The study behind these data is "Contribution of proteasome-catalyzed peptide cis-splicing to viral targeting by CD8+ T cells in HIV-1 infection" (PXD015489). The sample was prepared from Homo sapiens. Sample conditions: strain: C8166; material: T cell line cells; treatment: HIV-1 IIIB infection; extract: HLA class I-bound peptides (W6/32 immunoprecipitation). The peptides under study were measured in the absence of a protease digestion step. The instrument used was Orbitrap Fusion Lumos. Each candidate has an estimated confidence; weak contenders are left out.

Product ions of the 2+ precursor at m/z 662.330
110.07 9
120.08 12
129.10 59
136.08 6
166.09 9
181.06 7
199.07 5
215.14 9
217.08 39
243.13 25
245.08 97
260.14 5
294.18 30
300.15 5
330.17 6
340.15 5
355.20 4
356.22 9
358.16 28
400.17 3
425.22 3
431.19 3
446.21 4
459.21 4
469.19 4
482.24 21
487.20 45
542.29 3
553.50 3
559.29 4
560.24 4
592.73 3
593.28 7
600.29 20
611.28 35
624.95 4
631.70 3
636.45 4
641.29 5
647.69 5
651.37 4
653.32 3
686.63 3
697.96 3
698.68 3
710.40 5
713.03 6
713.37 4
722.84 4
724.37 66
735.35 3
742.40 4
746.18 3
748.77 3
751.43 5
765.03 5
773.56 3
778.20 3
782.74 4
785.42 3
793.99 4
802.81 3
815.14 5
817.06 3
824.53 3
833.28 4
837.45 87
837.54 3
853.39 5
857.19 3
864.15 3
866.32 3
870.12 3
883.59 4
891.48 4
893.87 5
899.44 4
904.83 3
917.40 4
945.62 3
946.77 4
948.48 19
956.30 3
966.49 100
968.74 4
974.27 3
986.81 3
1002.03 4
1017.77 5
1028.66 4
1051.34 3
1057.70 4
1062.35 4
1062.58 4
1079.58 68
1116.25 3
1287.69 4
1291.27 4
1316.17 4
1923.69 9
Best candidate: DELEIIEGMKF 0.99
Chemical formula: C59H94N12O20S; Calculated mass: 1322.6428 Da; Share of listed intensity explained: 70%; Bond coverage: 9 of 10; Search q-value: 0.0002; Protein: 60 kDa heat shock protein, mitochondrial (HSPD1, P10809); Measured neutral mass: 1322.645 Da
Annotation: y1+ 166.09 | y2+ 294.18 | y3+ 425.22 | y4+ 482.24 | y5+ 611.28 | y6+ 724.37 | y7+ 837.45 | y8+ 966.49 | y9+ 1079.58 | b2+ 245.08 | b3+ 358.16 | b4+ 487.20 | b5+ 600.29 | b6+ 713.37 | b8+ 899.44 | y5-H2O+ 593.28 | y8-H2O+ 948.48 | b3-H2O+ 340.15 | b4-H2O+ 469.19 | a2+ 217.08 | a3+ 330.17 | precursor-H2O++ 653.32 | int. EL-CO 215.14 | int. EL 243.13 | int. MK 260.14 | int. IEG 300.15 | int. LEI 356.22 | int. IEGM 431.19 | int. EGMK 446.21 | immonium F 120.08